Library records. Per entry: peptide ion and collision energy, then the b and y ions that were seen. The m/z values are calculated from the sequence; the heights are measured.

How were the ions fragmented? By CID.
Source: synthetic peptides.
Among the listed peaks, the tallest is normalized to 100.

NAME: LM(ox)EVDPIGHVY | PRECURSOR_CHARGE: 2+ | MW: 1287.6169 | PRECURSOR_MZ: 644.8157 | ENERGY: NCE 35
Mass|RA|Ion
182.081|0.3|y1
261.127|28.4|b2
281.150|3.1|y2
343.187|0.6|y6++
390.169|30.5|b3
418.208|3.9|y3
475.230|26.4|y4
489.238|34.8|b4
504.745|34.0|b9++
514.756|1.0|y9++
554.279|100.0|b10++
588.274|25.3|y10++
588.314|25.3|y5
604.265|61.8|b5
685.367|98.9|y6
701.317|1.0|b6
800.394|83.7|y7
814.401|24.4|b7
871.423|3.7|b8
899.462|37.4|y8
1008.482|9.9|b9
1028.505|90.2|y9
1107.550|3.4|b10
1175.540|2.2|y10
END

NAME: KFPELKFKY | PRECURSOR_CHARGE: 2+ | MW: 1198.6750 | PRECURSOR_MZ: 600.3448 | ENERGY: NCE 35
Mass|RA|Ion
182.081|14.3|y1
276.171|30.1|b2
293.173|0.9|y4++
310.176|2.6|y2
372.226|3.5|b6++
373.223|2.5|b3
414.237|0.2|y6++
445.760|7.4|b7++
457.245|3.7|y3
462.763|20.8|y7++
502.266|3.7|b4
509.808|94.3|b8++
536.297|33.7|y8++
585.340|5.1|y4
615.350|5.4|b5
698.424|9.5|y5
743.445|24.4|b6
827.466|3.9|y6
890.513|14.6|b7
924.519|100.0|y7
1018.608|48.3|b8
1071.587|27.7|y8
END

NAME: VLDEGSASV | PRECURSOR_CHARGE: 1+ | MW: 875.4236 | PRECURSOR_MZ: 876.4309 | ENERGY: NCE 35
Mass|RA|Ion
276.155|0.1|y3
328.187|4.2|b3
363.187|0.9|y4
420.209|5.7|y5
457.229|5.4|b4
514.251|8.3|b5
549.251|13.6|y6
601.283|19.1|b6
664.278|24.1|y7
672.320|100.0|b7
759.352|85.1|b8
777.362|5.1|y8
END

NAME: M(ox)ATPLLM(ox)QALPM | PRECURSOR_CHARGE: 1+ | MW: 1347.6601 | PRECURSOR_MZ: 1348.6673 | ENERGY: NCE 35
Mass|RA|Ion
530.264|0.5|b5
559.291|0.2|y5
643.348|1.4|b6
706.326|2.0|y6
790.384|1.2|b7
819.410|0.5|y7
918.442|3.4|b8
932.494|0.1|y8
989.479|12.0|b9
1029.547|11.9|y9
1102.563|100.0|b10
1130.595|4.0|y10
1199.616|2.5|b11
1201.632|1.2|y11
END